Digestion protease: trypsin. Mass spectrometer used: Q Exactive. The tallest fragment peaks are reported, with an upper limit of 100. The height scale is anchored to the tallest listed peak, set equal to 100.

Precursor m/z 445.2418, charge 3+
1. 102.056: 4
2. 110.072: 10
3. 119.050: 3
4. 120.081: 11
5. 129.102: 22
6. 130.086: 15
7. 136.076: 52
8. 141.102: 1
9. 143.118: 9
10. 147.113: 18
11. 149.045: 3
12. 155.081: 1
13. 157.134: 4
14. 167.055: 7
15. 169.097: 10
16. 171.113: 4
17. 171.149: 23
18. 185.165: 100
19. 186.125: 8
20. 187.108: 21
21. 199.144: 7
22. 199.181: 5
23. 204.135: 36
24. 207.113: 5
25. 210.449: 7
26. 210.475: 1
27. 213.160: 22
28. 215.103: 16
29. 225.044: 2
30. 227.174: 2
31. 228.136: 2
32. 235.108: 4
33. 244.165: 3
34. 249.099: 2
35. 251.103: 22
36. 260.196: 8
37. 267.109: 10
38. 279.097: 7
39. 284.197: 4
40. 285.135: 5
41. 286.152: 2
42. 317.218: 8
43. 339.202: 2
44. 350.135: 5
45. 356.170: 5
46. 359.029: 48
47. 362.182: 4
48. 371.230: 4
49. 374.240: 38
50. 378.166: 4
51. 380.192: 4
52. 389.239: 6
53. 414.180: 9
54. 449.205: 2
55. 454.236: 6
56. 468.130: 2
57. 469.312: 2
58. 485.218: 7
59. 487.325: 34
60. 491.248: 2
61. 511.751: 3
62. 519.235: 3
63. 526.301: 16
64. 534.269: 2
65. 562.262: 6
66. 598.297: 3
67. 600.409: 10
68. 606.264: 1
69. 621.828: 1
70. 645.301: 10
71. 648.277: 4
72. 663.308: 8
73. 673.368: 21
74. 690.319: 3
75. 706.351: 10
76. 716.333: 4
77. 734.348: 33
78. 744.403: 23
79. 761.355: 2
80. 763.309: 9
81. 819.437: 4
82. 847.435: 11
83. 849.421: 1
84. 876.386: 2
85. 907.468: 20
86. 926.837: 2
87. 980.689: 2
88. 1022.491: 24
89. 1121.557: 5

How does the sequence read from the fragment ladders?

Since the precursor at m/z 445.2418 has charge 3+, its neutral mass is 1332.704 Da.

Starting from water plus a proton (19.018), the y series reads from the C-terminus:
y1 147.113: +128.095 = K
y2 260.196: +113.083 = L/I
y3 389.239: +129.043 = E
y4 526.301: +137.062 = H
y5 673.368: +147.067 = F
y6 744.403: +71.035 = A
y7 907.468: +163.065 = Y
y8 1022.491: +115.023 = D
y9 1121.557: +99.066 = V
Last y ion to whole peptide (MH+): 212.15 = tentatively L/I + V, order unknown

The steps fix [gap 212.15]VDYAFHELK, where a mass stands for residues that they leave open. L stands for leucine or isoleucine, which have the same mass.

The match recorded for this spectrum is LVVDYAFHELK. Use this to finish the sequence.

212.15 = LV (calculated 212.152)
Its calculated mass is 1332.708 Da, and the precursor gives 1332.704.

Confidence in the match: 99%
Fragment ions: 147.113 = y(1), 260.196 = y(2), 389.239 = y(3), 526.301 = y(4), 673.368 = y(5), 744.403 = y(6), 907.468 = y(7), 454.236 = y(7)++, 1022.491 = y(8), 511.751 = y(8)++, 1121.557 = y(9), 213.160 = b(2), 129.102 = y(1)-H2O, 130.086 = y(1)-NH3, 371.230 = y(3)-H2O, 185.165 = a(2), 350.135 = int DYA, 356.170 = int AFH, 362.182 = int HEL-H2O, 378.166 = int VDY, 380.192 = int HEL, 414.180 = int FHE, 449.205 = int VDYA, 519.235 = int YAFH, 102.056 = imm E, 110.072 = imm H, 120.081 = imm F, 136.076 = imm Y